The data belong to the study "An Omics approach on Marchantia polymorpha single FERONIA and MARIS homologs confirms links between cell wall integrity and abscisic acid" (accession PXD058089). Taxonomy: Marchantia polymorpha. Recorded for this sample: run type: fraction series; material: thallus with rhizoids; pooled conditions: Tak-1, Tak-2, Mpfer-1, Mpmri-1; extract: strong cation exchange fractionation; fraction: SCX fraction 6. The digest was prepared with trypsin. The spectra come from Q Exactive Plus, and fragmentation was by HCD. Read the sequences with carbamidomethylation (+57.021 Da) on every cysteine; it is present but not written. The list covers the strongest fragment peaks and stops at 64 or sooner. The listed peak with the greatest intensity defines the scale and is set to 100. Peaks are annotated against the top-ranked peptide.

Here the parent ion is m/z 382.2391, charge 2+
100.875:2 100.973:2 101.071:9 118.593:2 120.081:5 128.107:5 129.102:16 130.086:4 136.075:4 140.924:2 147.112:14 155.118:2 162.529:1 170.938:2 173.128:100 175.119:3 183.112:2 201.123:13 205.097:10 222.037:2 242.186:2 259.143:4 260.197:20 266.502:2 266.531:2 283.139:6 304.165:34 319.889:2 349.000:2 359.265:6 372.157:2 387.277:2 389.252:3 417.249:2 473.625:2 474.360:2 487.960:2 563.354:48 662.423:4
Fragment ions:
120.08  imm(F)
129.10  y1-H2O
130.09  y1-NH3
147.11  y1
173.13  a2
183.11  b2-H2O
201.12  b2
205.10  int GF
242.19  y2-H2O
260.20  y2
304.17  int VGF
359.27  y3
417.25  int GFVL
563.35  y5
662.42  y6
Top hit: TVGFVLK
Confidence: fairly high, 95%
Modifications: none
Monoisotopic mass: 762.4640 Da
Matched intensity: 81%
Backbone bonds with an ion: 5 of 6
From protein: Protein CHLORORESPIRATORY REDUCTION 6, chloroplastic (Mp_5g09020, A0AAF6BGG4)
Location: 151-157
Species: Marchantia polymorpha
Residues the ladder does not order: G3-F4